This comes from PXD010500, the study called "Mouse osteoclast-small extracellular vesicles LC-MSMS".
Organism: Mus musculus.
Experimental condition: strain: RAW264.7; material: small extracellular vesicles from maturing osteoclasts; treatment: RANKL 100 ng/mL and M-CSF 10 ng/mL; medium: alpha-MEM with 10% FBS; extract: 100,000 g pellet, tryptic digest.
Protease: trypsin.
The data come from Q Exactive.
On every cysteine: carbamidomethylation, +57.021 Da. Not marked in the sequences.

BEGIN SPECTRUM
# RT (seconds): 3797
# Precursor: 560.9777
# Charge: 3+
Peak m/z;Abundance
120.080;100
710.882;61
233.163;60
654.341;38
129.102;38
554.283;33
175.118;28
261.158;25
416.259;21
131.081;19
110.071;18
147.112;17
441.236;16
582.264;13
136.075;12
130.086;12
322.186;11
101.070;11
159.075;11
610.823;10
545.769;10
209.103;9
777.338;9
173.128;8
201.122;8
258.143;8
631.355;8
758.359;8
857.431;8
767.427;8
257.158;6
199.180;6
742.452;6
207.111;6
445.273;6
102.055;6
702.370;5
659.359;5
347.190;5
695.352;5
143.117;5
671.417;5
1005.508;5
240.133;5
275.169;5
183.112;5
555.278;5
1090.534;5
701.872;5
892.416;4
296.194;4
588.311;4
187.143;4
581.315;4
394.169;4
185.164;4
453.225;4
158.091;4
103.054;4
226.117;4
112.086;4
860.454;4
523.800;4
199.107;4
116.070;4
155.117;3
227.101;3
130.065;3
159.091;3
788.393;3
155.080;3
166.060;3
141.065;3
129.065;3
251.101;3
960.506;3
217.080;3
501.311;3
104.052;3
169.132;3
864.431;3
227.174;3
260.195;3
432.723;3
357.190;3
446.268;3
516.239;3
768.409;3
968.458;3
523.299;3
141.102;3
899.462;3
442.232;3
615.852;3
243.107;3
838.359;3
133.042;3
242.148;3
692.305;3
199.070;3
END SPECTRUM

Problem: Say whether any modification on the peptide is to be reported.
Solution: None to report.

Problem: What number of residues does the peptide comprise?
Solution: 15 amino acid residues.

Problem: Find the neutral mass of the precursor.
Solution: 1679.911 Da; that is (m/z − 1.00728) times 3.

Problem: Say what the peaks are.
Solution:
imm E	102.055
imm H	110.071
imm R-NH3	112.086
imm F	120.080
y1-NH3	158.091
internal LS-CO	173.128
y1	175.118
internal LS-H2O	183.112
internal PE-CO	199.107
internal LL-CO	199.180
internal LS	201.122
internal PE	227.101
internal LL	227.174
a2	233.163
internal AAV	242.148
y2-NH3	257.158
b2	261.158
y4	416.259
y8-NH3 2+	432.723
y8 2+	441.236
y10-NH3 2+	545.769
y10 2+	554.283
y6	588.311
y11 2+	610.823
y12 2+	654.341
internal PEHRGD	692.305
y13-H2O 2+	701.872
y13-NH3 2+	702.370
y13 2+	710.882
y14 2+	767.427
y8-NH3	864.431
y10-NH3	1090.534

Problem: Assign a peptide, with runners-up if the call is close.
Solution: FLLSLPEHRGDAAVR
Confidence: 0.99

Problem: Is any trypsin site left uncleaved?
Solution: 1 (after R9).